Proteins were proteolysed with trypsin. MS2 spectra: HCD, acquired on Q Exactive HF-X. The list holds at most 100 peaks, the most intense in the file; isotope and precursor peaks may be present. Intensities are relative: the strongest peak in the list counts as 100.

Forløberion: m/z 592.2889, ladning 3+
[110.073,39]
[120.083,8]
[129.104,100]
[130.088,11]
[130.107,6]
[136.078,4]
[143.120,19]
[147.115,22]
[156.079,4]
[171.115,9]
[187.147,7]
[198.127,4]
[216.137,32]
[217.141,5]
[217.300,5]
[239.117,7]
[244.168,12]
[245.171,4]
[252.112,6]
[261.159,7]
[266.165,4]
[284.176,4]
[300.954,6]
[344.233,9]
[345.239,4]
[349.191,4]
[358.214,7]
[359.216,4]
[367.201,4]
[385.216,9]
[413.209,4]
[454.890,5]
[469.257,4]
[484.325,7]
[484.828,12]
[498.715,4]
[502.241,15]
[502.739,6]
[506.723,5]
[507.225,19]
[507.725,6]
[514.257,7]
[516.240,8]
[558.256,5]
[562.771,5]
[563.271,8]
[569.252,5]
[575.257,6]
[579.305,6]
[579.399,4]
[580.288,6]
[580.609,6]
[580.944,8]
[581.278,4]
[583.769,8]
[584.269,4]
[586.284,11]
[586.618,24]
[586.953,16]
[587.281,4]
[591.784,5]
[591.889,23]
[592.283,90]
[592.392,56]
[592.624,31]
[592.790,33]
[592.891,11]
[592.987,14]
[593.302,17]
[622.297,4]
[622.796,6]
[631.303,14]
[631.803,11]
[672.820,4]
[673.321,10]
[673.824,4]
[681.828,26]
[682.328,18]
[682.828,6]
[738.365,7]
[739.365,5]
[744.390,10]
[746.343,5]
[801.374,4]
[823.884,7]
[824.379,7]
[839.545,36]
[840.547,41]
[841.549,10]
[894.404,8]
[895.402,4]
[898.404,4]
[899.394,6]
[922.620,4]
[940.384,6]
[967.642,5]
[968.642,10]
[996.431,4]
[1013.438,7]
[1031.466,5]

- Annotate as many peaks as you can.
  110.07: imm H
120.08: imm F
129.10: y1-H2O
130.09: y1-NH3
130.11: y1-H2O 13C
147.12: y1
266.17: y2-H2O
284.18: y2
385.22: a4
413.21: b4
469.26: y4
507.23: b9-H2O++
507.73: b9-H2O++ 13C
514.26: b5
516.24: b9++
562.77: y9++
580.29: y5-NH3
586.28: p-H2O+++
586.62: p-NH3+++
586.95: p-NH3+++ 13C
592.28: p+++
622.30: y10-H2O++
622.80: y10-NH3++
631.30: y10++
631.80: y10++ 13C
672.82: y11-H2O++
673.32: y11-NH3++
673.82: y11-NH3++ 13C
681.83: y11++
682.33: y11++ 13C
682.83: y11++ 13C2
738.37: y12++
744.39: y6
746.34: b13++
894.40: b8
895.40: b8 13C
1031.47: b9

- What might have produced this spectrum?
  [-17.0265]-QSTITHNEHFQANHK
Confidence in the match: 0.99
Alternative assignments: none
Apparently also in the isolation window: SKKPVVLAVNK/2 at m/z 591.89, with b2 216.14, y2 261.16, b3 344.23, y8 839.55, b9 922.62, y9 967.64